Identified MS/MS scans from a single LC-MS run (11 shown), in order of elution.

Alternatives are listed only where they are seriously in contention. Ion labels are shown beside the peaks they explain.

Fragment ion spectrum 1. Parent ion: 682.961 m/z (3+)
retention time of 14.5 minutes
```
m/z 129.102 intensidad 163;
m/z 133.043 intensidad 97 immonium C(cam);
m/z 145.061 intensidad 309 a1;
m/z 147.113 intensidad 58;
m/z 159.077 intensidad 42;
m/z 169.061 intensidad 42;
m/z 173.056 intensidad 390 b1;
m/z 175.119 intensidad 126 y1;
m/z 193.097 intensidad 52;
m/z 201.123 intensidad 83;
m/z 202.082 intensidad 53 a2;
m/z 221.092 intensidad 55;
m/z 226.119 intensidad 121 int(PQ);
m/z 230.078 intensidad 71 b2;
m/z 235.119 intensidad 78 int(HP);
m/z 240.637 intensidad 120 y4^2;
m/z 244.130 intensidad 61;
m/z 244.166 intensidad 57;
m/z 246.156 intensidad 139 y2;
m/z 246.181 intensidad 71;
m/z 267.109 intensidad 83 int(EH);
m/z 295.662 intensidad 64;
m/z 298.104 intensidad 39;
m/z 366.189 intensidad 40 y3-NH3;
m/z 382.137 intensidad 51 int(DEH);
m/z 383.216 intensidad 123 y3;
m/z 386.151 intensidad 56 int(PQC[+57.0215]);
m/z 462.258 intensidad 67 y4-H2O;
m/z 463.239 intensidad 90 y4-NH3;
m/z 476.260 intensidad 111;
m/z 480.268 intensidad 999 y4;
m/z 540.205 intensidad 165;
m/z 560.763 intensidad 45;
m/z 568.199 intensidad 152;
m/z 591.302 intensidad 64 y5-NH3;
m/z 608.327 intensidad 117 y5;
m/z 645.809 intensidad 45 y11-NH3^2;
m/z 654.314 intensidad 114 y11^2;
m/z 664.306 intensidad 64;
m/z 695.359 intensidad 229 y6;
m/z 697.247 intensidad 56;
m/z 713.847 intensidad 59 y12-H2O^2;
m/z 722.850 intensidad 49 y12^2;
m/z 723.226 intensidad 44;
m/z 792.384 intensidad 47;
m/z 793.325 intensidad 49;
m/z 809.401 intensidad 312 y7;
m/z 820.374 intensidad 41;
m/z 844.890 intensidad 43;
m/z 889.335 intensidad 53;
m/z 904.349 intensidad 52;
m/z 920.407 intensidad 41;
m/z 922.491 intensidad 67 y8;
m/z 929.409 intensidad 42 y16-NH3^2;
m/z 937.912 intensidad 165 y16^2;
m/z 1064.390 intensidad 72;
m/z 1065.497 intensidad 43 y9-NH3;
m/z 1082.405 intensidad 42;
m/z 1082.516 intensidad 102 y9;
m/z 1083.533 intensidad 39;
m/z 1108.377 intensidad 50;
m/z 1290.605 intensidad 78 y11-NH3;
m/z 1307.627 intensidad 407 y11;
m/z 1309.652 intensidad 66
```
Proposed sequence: [+43.0058]-EGEDEHPQC[+57.0215]LNSQPHAR
Confidence: confident

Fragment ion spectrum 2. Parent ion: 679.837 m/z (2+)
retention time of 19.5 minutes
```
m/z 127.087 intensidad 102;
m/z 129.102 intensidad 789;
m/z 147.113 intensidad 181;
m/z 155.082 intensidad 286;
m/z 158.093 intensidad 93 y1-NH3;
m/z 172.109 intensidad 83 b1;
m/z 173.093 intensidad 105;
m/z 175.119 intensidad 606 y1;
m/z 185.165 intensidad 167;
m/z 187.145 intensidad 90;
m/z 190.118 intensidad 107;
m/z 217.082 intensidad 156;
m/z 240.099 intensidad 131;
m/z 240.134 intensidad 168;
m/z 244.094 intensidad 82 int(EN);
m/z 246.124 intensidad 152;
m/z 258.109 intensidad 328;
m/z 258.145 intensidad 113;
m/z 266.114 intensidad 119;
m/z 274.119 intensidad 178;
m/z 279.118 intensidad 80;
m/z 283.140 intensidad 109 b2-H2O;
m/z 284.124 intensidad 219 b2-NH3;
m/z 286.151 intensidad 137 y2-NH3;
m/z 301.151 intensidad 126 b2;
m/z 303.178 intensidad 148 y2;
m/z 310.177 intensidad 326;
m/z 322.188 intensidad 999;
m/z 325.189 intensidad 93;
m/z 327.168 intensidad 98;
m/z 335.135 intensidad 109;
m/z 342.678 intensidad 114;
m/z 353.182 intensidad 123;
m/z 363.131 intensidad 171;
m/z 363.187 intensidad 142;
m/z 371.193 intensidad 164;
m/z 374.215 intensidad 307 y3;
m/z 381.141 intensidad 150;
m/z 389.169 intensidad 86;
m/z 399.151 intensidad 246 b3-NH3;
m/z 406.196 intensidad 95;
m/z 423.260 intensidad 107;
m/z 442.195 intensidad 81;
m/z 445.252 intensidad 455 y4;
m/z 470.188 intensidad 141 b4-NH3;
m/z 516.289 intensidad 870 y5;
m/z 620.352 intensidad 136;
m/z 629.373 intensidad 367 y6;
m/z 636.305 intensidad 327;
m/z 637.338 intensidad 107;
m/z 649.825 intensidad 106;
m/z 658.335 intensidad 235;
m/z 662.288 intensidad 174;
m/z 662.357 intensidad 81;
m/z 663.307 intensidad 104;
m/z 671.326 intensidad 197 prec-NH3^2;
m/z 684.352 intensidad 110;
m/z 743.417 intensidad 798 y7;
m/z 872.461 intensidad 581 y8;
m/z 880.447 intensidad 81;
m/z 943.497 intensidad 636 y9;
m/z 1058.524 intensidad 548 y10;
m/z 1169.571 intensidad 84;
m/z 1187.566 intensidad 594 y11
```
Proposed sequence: [+43.0058]-KEDAENLAAAQR
Confidence: confident

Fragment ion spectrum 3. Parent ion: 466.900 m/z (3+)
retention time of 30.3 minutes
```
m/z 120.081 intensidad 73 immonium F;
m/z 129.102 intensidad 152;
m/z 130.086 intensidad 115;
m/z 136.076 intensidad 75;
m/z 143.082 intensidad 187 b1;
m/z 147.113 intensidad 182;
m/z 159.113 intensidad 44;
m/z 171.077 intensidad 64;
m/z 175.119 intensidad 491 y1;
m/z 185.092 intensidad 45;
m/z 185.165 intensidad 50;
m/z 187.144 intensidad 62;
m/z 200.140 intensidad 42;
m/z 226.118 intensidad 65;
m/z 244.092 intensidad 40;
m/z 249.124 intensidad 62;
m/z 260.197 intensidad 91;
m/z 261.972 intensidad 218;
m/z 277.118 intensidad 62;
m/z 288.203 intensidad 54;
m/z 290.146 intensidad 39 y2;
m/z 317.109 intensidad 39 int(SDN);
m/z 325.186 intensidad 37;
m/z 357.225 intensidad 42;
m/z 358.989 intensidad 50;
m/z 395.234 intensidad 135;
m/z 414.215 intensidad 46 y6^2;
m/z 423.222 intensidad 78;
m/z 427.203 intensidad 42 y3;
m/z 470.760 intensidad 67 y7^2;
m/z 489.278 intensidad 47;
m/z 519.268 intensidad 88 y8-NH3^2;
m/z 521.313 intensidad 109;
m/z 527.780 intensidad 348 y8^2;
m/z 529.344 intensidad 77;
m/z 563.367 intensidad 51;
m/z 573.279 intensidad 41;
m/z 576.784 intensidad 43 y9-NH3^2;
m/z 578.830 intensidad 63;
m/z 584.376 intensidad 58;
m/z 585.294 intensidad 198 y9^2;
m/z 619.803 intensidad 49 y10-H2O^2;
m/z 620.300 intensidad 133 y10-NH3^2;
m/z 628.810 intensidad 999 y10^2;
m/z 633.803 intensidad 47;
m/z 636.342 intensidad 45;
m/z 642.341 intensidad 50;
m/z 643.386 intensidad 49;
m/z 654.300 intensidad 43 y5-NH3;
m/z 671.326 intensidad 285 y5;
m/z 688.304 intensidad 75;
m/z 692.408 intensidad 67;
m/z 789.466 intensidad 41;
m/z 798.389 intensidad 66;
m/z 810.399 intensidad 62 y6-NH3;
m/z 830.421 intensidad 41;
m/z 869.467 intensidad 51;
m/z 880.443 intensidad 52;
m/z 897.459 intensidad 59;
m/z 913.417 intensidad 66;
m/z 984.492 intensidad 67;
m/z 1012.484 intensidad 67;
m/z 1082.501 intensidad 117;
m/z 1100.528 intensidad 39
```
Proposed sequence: [+43.0058]-VSDNLRPFHDR
Confidence: confident

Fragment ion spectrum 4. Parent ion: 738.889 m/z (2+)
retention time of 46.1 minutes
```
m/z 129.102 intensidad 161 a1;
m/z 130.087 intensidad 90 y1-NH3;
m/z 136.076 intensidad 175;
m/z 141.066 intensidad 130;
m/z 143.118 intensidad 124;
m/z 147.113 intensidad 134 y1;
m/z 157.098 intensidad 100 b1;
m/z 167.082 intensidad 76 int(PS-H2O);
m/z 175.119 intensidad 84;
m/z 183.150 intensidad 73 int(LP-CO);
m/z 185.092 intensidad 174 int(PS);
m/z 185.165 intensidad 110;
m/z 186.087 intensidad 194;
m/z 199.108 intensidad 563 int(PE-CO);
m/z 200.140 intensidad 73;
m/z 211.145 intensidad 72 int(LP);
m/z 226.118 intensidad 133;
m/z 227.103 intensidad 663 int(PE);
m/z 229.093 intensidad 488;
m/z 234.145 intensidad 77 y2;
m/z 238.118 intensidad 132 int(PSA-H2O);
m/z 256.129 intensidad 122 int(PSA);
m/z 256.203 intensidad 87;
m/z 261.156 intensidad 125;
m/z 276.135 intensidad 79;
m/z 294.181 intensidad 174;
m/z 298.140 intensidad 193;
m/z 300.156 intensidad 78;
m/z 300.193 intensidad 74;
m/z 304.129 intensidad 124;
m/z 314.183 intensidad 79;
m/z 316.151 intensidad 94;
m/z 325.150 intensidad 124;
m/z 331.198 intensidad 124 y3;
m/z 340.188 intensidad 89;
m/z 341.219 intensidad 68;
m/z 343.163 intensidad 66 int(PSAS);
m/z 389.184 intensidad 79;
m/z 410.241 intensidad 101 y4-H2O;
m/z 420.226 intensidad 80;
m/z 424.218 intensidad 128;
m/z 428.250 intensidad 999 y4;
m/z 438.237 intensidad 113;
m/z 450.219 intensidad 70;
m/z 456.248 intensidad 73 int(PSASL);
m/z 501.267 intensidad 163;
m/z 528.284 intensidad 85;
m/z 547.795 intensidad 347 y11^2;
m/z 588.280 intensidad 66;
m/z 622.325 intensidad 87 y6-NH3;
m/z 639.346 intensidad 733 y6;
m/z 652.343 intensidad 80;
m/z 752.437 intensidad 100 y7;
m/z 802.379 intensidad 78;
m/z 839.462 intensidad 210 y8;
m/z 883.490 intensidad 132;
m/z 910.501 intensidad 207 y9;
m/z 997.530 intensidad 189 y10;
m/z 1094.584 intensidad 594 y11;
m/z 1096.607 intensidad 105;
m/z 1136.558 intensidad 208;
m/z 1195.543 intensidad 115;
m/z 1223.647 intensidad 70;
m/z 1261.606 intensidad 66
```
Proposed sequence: [+43.0058]-LPEPSASLPNPPSK
Confidence: confident

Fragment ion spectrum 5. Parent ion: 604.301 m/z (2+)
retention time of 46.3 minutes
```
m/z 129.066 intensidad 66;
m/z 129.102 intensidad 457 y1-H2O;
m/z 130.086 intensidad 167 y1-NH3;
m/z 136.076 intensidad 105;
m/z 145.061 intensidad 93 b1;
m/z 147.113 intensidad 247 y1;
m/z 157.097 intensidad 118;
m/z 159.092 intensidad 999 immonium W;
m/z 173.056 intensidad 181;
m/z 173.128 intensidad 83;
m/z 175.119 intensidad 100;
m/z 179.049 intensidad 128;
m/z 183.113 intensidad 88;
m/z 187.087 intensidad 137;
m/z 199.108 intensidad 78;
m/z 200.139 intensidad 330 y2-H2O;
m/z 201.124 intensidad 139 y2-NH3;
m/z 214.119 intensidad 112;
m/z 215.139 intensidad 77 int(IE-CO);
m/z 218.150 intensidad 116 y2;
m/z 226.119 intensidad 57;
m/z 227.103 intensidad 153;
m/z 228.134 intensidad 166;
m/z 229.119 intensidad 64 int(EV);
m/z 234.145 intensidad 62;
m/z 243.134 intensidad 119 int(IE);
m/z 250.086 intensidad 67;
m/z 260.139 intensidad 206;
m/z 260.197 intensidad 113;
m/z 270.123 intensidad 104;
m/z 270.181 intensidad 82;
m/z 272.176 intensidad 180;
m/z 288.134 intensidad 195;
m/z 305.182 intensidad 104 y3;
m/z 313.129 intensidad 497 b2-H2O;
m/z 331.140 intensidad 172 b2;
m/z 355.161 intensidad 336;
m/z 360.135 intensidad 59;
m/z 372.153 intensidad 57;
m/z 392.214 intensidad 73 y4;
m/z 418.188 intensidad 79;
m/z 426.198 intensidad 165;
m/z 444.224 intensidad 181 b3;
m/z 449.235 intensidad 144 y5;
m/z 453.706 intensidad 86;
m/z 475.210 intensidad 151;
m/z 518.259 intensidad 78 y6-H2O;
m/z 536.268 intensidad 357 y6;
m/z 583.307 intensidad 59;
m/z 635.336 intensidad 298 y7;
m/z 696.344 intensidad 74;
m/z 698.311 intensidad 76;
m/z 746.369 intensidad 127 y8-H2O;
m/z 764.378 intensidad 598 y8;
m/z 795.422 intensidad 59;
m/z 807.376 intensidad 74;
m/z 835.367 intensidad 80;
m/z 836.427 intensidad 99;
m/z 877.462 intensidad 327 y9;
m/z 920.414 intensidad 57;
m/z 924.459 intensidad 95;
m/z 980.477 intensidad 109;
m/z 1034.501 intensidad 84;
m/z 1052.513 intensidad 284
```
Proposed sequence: [+43.0058]-TWIEVSGSSAK
Confidence: confident

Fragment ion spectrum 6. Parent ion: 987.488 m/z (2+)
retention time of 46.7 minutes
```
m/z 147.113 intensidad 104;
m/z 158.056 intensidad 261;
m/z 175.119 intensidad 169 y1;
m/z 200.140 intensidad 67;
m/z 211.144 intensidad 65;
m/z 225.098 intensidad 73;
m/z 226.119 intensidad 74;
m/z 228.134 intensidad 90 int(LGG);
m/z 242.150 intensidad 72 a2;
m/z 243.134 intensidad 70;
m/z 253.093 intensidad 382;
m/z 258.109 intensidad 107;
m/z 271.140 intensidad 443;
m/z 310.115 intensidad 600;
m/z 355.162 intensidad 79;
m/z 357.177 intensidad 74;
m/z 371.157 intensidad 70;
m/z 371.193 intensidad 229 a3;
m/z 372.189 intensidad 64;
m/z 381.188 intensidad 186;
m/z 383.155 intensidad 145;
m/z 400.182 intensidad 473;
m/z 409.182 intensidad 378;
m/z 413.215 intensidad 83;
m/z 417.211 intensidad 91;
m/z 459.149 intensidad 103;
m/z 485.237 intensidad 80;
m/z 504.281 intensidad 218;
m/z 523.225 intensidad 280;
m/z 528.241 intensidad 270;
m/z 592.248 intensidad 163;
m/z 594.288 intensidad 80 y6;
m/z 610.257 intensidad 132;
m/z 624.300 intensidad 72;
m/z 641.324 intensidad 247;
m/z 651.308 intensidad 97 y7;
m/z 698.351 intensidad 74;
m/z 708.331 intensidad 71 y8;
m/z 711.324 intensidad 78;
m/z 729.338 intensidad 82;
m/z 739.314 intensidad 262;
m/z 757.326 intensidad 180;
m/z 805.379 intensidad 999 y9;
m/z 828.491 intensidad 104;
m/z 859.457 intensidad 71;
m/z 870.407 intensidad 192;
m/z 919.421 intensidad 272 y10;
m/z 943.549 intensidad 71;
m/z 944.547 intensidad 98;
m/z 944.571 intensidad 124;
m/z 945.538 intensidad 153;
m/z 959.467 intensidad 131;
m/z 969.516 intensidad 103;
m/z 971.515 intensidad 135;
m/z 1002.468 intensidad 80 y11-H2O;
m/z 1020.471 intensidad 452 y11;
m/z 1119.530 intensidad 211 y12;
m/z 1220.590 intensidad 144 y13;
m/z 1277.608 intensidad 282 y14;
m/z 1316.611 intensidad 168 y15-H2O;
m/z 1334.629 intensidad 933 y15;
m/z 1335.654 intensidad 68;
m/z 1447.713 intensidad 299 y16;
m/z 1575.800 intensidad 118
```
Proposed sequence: [+42.0106]-NLEQLGGTVTNPGGSGTSSR
Confidence: fairly confident

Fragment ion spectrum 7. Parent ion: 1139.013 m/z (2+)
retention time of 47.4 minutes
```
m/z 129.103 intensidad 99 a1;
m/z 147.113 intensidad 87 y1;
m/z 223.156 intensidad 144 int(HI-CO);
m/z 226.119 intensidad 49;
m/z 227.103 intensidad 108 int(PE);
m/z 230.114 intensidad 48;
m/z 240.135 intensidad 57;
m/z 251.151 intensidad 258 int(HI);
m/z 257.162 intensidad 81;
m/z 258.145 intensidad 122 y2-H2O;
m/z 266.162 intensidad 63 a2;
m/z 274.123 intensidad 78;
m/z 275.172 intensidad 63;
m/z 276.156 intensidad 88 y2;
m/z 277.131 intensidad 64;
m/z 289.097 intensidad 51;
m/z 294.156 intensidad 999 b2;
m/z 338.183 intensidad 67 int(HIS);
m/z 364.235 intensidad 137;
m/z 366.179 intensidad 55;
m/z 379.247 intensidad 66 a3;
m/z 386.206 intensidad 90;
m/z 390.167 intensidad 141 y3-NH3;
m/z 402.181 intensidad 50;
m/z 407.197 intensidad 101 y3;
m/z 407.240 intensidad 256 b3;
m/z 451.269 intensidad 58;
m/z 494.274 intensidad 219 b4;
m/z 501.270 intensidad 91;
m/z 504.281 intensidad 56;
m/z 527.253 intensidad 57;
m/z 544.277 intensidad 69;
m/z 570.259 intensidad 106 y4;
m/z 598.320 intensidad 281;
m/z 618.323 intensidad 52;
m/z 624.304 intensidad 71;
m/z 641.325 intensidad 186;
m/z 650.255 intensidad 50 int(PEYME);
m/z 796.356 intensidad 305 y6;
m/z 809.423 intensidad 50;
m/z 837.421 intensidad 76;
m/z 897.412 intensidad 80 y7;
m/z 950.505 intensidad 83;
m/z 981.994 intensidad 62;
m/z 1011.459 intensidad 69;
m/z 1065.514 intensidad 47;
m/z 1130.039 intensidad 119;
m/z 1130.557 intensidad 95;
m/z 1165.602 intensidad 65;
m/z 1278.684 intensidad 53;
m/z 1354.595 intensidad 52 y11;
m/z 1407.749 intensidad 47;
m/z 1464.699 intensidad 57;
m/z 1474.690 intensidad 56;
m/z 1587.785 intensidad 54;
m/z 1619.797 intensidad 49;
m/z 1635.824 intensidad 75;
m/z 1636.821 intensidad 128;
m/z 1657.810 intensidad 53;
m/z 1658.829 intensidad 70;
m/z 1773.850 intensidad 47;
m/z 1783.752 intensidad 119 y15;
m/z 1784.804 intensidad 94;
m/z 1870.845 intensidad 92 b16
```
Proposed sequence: [+43.0058]-LHISPSNMTNQNTPEYMEK
Confidence: confident

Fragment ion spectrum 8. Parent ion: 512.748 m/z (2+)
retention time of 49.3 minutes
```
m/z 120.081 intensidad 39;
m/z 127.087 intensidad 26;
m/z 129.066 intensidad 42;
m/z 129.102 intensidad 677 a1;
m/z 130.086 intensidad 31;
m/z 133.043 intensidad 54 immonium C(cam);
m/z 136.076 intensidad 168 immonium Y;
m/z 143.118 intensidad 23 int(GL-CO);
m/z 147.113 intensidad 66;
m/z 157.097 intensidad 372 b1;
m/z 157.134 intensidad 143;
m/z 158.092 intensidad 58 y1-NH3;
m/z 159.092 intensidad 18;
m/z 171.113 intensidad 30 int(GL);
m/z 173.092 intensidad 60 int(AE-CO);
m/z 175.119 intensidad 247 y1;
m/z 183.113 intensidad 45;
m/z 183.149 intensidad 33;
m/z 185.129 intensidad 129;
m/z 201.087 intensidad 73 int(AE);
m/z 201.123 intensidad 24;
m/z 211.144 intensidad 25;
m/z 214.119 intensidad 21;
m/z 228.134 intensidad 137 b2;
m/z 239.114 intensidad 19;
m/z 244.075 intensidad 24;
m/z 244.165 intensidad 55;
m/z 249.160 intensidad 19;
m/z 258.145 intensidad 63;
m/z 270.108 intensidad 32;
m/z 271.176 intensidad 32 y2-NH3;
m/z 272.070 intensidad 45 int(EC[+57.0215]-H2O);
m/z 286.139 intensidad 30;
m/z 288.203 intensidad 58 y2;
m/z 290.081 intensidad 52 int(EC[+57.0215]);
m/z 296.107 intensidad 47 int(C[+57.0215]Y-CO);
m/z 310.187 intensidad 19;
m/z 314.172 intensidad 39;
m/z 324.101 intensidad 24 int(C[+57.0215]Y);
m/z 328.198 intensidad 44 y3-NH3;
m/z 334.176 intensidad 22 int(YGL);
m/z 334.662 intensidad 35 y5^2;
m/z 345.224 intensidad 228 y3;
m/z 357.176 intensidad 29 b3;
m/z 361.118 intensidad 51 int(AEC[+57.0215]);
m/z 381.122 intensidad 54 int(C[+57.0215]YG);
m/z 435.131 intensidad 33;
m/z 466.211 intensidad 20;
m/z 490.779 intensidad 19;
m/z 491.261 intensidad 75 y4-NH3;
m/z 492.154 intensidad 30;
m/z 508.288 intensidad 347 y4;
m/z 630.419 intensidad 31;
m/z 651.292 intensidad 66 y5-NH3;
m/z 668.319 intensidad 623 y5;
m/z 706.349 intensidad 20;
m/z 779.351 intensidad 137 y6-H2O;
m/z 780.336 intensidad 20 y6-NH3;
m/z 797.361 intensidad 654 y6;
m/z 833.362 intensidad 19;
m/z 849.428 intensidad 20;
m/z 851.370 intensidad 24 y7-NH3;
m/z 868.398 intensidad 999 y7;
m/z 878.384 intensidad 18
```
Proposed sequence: [+43.0058]-LAEC[+57.0215]YGLR
Confidence: confident

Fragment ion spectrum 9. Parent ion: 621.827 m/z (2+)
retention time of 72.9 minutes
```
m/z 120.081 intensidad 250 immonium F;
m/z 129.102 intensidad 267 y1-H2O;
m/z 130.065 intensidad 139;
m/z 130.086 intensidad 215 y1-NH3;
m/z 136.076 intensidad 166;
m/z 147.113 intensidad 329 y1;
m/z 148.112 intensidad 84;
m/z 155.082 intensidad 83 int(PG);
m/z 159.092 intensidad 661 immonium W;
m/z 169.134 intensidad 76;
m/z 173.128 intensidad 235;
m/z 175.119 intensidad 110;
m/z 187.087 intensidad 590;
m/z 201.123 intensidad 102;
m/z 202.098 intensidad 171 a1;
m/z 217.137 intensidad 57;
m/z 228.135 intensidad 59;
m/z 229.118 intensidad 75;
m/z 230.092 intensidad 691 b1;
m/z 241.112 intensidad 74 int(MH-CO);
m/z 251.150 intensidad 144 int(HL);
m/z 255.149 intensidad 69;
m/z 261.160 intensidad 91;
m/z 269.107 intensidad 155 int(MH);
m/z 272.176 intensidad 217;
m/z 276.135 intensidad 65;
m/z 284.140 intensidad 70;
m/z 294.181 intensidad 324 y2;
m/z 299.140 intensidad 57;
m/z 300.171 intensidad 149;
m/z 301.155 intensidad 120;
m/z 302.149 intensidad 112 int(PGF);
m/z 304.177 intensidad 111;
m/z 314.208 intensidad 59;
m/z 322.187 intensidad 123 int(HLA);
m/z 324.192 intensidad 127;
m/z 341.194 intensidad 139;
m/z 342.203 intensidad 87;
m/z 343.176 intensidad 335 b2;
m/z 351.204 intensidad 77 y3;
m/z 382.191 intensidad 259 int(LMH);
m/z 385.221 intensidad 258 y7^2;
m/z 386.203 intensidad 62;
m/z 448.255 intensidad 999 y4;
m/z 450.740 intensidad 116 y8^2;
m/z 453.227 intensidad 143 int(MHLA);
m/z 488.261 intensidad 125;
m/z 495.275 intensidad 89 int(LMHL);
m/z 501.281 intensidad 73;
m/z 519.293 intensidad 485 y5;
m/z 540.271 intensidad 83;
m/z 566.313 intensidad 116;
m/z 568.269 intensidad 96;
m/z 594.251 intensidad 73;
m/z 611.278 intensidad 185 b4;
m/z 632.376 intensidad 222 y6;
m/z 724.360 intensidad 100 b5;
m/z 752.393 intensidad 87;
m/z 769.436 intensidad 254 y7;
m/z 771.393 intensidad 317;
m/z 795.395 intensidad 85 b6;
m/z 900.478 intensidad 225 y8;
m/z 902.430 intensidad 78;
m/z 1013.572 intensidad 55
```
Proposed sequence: [+43.0058]-WLMHLAPGFK
Confidence: confident

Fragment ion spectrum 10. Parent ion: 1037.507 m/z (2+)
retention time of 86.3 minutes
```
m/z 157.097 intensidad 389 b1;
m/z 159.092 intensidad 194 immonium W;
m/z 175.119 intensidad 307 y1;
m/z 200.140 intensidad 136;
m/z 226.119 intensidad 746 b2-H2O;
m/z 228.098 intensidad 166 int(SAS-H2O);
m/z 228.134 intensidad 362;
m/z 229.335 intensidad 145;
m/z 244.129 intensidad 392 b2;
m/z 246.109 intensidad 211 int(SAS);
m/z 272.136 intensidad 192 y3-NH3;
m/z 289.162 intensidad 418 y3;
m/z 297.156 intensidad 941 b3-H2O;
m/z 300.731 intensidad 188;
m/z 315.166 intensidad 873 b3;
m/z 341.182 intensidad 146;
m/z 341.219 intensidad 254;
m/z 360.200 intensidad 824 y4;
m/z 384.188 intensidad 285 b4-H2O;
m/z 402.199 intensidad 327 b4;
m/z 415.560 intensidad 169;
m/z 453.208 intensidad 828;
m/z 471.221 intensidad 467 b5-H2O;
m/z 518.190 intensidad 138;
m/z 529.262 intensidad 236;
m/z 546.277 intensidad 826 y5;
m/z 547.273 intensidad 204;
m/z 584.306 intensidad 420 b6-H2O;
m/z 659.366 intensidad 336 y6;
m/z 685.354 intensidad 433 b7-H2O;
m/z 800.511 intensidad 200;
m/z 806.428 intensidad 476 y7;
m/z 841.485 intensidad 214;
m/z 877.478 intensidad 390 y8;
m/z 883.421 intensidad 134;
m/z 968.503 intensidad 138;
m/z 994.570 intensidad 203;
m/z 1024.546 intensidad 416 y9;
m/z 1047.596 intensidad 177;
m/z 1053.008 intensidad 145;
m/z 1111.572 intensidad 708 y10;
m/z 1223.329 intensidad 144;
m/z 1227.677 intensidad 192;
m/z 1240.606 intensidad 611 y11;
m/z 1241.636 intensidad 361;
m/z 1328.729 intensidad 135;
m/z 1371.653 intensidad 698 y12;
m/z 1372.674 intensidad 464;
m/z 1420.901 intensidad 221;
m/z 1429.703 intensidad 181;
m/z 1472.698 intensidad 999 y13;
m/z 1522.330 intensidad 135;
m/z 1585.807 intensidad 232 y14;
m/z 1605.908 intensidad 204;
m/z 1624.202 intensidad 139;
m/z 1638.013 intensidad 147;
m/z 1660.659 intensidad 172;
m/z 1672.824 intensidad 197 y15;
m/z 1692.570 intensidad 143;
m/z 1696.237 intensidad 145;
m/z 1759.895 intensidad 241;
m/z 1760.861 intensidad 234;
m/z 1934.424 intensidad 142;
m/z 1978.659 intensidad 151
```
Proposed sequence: [+43.0058]-LSASSLTMESFAFLWAGGR
Confidence: confident

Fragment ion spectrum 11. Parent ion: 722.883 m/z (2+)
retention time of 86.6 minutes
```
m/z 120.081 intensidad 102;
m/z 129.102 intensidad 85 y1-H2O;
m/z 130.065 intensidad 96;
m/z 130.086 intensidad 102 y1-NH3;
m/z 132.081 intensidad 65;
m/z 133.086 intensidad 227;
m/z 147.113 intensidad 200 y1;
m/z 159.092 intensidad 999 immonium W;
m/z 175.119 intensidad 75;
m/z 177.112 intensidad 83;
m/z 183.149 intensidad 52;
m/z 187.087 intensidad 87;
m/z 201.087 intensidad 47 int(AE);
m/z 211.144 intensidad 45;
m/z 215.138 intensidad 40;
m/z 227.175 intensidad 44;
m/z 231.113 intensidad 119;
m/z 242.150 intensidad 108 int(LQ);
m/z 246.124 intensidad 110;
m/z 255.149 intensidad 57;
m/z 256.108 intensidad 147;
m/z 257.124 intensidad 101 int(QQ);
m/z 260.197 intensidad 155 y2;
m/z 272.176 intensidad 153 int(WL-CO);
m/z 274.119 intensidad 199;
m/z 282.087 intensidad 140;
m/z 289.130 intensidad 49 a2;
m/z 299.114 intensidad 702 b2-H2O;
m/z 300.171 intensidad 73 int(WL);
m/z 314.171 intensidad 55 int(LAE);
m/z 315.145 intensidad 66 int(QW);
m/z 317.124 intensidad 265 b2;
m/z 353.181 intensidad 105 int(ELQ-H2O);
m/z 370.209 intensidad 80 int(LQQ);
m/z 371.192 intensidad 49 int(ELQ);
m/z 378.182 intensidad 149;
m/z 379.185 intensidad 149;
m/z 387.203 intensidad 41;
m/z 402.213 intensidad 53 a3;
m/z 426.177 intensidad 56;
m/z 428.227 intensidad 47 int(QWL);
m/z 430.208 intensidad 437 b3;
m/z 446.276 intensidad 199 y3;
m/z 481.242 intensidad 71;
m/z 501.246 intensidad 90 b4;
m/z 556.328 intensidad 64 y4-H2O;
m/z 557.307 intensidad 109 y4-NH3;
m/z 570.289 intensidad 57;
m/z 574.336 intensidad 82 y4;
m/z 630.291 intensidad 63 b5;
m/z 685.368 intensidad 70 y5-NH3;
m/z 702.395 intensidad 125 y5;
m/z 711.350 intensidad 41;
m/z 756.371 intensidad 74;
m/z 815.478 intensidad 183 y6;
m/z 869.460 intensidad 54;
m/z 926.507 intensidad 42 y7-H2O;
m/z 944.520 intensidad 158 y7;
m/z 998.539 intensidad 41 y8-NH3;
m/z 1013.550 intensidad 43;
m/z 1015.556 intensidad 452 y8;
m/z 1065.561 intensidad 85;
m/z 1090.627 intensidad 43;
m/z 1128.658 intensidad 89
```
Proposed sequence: [+43.0058]-SWLAELQQWLK
Confidence: confident

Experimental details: Material from Homo sapiens was analysed. Sample conditions: clinical group: histologically normal; time: adult; material: monocytes; extract: basic reversed-phase peptide fractionation; method: basic reversed-phase fractionation, LTQ Orbitrap Elite; fraction: 07. Digestion protease: trypsin. Fragmentation method: HCD.